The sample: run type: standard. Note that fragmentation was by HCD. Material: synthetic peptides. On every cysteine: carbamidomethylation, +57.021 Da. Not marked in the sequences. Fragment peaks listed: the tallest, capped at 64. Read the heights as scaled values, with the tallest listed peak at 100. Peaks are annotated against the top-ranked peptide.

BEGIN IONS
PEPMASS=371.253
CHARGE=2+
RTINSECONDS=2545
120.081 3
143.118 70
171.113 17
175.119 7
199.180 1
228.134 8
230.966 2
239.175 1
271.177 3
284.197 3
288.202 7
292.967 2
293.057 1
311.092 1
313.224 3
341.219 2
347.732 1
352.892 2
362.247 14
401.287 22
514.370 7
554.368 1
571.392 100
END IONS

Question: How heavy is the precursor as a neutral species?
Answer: 740.491 Da, the result of (m/z minus 1.00728) times 2.

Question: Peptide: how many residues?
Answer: Length: 7 residues.

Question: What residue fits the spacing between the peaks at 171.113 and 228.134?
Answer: gap=57.021; residue=glycine (G); residue mass=57.021

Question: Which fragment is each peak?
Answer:
mz,ion
175.12,y1 +R
288.20,y2 +L
401.29,y3 +I
514.37,y4 +L
571.39,y5 +G
171.11,b2 +GL
228.13,b3 +G
341.22,b4 +L
271.18,y2-NH3
554.37,y5-NH3
143.12,a2
313.22,a4
362.25,prec-H2O++
284.20,int(LGL)

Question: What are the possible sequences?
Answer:
1. GLGLILR - almost certain

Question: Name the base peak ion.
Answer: It is y5 at m/z 571.392: the last 5 residues (GLILR), charge 1+.